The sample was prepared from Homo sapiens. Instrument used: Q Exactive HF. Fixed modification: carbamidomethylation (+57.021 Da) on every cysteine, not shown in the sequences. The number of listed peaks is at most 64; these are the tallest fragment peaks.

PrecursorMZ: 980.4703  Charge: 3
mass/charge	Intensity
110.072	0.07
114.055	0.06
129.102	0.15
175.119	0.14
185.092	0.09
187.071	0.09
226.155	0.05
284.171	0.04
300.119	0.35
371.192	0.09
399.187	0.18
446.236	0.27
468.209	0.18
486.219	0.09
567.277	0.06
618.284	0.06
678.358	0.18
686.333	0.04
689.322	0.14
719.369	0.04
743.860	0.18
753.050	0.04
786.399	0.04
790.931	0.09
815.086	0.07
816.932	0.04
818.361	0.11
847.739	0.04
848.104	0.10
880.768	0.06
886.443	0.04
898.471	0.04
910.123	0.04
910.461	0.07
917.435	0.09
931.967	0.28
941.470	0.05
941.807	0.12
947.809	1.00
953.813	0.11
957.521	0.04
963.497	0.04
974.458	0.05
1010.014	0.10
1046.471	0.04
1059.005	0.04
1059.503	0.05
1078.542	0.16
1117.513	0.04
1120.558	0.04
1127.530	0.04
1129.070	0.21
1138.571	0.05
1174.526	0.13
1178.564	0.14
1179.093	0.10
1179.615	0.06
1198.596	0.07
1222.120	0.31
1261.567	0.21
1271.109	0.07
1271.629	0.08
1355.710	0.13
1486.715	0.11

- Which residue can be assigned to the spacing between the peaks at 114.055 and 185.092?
  The observed gap, 71.037, agrees with the residue mass of alanine (A), 71.037.

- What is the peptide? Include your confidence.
  (ac)-AADVSVTHRPPLS(ph)PKSGAEVEAGDAAER
Probability correct: 99%

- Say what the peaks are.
  y1 +R: 175.119
y4 +AAE: 446.236
y6 +GD: 618.284
y7 +A: 689.322
y8 +E: 818.361
y9 +V: 917.435
y10 +E: 1046.471
y11 +A: 1117.513
y12 +G: 1174.526
y13 +S: 1261.567
y15 +PK: 1486.715
y15++: 743.860
y20++: 1059.005
y21++ +H: 1127.530
y24++ +SVT: 1271.109
y25+++ +V: 880.768
b1 +(ac)-A: 114.055
b2 +A: 185.092
b3 +D: 300.119
b4 +V: 399.187
b5 +S: 486.219
b7 +VT: 686.333
y19-H3PO4++: 931.967
y20-H3PO4++: 1010.014
y21-H3PO4++: 1078.542
y22-H3PO4++: 1129.070
y24-H3PO4++: 1222.120
b5-H2O: 468.209
b6-H2O: 567.277
b13-H3PO4: 1355.710
b13-H3PO4++: 678.358
b15-H3PO4++: 790.931
b18-H3PO4++: 898.471
b24-H3PO4++: 1198.596
a4: 371.192
precursor-H3PO4+++: 947.809
precursor-H2O+++: 974.458
internal AD: 187.071
internal PK: 226.155
imm H: 110.072
y20++ M+1: 1059.503
y24++ M+1: 1271.629